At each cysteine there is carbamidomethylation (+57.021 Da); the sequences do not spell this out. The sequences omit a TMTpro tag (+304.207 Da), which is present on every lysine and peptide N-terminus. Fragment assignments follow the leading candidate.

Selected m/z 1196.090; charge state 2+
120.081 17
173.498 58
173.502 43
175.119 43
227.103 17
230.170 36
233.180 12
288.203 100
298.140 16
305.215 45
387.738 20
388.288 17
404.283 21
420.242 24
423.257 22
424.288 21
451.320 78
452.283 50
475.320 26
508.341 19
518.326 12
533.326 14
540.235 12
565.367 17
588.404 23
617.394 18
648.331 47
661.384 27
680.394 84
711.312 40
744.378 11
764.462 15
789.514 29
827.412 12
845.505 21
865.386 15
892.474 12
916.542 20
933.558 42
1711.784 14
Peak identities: imm. F at 120.081 | y_1 at 175.119 | y_2 at 288.203 | tag ion at 305.215 | a_1 at 424.288 | b_1 at 452.283 | b_2 at 565.367 | y_6 at 648.331 | b_3 at 680.394 | b_5 at 892.474 | y_15 at 1711.784
Assignment: FLDPDMYSLLEDSTGDLR 90%
Modifications: only the fixed ones
Elemental formula: C99[13C]7H164N22[15N]2O36S
Matched intensity: 38%
Neutral mass: 2390.165 Da

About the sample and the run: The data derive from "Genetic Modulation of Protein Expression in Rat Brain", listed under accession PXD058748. The biological material was derived from Rattus norvegicus. Conditions of this sample: material: whole brain. Digestion enzyme: trypsin. Measured on Orbitrap Fusion (HCD).